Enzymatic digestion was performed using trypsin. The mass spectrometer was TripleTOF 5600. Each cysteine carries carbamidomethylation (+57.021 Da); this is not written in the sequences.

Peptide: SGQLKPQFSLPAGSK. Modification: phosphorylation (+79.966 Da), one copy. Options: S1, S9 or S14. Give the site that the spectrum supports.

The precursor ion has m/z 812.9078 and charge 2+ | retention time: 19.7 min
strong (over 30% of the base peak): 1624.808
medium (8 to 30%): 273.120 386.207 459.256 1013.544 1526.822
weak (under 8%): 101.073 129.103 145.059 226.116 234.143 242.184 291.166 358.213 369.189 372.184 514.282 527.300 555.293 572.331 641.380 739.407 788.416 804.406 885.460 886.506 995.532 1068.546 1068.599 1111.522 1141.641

The site is S9, that is, SGQLKPQFS[+79.9663]LPAGSK. For y3 at 291.166, y5 at 459.256 and y6 at 572.331, S9 gives a match and placement on S14 gives none. The evidence from b3 at 273.120, b4 at 386.207 and y10 at 1111.522 fits S9 and not S1.

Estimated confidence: very high, 99%
Annotated peaks: 234.14 = y2, 291.17 = y3, 459.26 = y5, 572.33 = y6, 1111.52 = y10, 145.06 = b2, 273.12 = b3, 386.21 = b4, 739.41 = b7, 129.10 = y1-H2O, 788.42 = y8-H3PO4, 1013.54 = y10-H3PO4, 1141.64 = y11-H3PO4, 1068.60 = b10-H3PO4, 804.41 = precursor-NH3(2+), 1624.81 = precursor